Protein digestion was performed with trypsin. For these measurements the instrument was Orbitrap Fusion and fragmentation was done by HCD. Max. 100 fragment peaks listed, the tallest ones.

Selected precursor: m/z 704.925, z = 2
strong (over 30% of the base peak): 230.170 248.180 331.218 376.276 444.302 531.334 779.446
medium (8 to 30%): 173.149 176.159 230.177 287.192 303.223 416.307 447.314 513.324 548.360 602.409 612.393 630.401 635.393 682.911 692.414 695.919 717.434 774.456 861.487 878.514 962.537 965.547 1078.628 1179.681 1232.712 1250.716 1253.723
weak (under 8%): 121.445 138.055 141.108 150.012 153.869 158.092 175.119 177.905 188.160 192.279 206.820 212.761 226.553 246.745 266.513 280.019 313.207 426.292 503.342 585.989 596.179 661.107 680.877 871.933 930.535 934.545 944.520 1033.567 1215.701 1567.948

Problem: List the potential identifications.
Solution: [TMT6plex]-TISVSGSTAK[TMT6plex] 99%

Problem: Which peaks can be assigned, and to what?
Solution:
tag ion 230.17
a1 303.22
b1 331.22
y1 376.28
a2 416.31
b2-H2O 426.29
b2 444.30
y2 447.31
a3 503.34
b3-H2O 513.32
b3 531.33
y3 548.36
a4 602.41
b4-H2O 612.39
b4 630.40
y4 635.39
y5 692.41
precursor-H2O++ 695.92
b5 717.43
b6 774.46
y6 779.45
b7 861.49
y7 878.51
a8 934.55
b8-H2O 944.52
b8 962.54
y8 965.55
b9 1033.57
y9 1078.63